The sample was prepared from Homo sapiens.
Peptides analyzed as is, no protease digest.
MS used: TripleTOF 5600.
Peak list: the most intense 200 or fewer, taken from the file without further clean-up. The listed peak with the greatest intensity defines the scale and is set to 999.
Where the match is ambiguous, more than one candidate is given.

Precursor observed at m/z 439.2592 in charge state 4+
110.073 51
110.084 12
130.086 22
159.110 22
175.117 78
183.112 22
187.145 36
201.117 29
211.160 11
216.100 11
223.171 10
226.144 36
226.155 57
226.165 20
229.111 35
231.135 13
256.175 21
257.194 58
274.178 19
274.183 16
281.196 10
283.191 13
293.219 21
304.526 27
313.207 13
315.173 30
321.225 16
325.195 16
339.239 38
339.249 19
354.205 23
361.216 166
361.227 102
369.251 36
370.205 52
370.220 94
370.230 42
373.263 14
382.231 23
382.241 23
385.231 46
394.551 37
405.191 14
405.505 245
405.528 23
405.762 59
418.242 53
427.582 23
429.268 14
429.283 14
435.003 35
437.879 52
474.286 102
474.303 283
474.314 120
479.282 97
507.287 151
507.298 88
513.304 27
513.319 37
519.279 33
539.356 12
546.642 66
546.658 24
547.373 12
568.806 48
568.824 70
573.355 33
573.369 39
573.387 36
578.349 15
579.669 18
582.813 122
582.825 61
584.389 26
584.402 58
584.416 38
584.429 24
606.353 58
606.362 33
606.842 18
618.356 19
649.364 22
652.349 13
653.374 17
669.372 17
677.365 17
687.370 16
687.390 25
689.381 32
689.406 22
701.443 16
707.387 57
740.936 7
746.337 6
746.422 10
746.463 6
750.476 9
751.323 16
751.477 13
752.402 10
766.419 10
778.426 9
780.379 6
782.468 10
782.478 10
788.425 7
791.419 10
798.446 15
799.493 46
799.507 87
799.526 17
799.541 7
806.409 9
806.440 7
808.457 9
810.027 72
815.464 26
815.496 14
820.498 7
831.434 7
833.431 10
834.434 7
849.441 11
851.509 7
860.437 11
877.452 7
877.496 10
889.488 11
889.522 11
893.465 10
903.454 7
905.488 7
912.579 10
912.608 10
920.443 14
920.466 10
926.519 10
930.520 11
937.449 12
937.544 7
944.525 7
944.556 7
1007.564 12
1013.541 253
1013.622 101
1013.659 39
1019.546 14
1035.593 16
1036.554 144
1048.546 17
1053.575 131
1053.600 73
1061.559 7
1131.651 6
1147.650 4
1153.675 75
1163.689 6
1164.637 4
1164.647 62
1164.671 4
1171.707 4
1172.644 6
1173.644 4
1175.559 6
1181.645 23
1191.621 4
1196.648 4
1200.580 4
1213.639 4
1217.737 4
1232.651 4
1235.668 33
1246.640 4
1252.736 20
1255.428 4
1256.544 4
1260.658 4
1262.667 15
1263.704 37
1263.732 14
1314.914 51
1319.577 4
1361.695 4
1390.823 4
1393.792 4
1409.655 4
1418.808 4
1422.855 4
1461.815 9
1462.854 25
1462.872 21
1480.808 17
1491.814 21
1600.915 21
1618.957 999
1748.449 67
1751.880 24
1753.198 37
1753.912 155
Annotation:
175.117	y1 +R
274.178	y2 +V
361.216	y3 +S
474.303	y4 +L
573.369	y5 +V
701.443	y6 +Q
815.464	y7 +N
944.525	y8 +E
382.231	y12⁴⁺
229.111	b2 +VE
385.231	b3 +R
405.762	b6²⁺ +LRR
1053.600	b8 +EN
1181.645	b9 +Q
394.551	b9³⁺
427.582	b10³⁺ +V
1393.792	b11 +L
1480.808	b12 +S
740.936	b12²⁺
256.175	y2-H2O
798.446	y7-NH3
926.519	y8-H2O
1035.593	b8-H2O
1036.554	b8-NH3
1164.647	b9-NH3
582.813	b9-NH3²⁺
1262.667	b10-H2O
1263.704	b10-NH3
1462.854	b12-H2O
201.117	a2
435.003	p-NH3⁴⁺
877.496	p²⁺
Assignment: VERLRRENQVLSVR [near certain, 99%]
Elemental formula: C73H132N28O22
Monoisotopic mass: 1753.0071 Da
Precursor error: +0.3 ppm
Matched intensity: 21%
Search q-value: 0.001
Protein match: Bone marrow stromal antigen 2 (BST2, Q10589)
Species: Homo sapiens
Observed mass: 1753.008 Da
Order taken from the database: V1-E2, L4-R6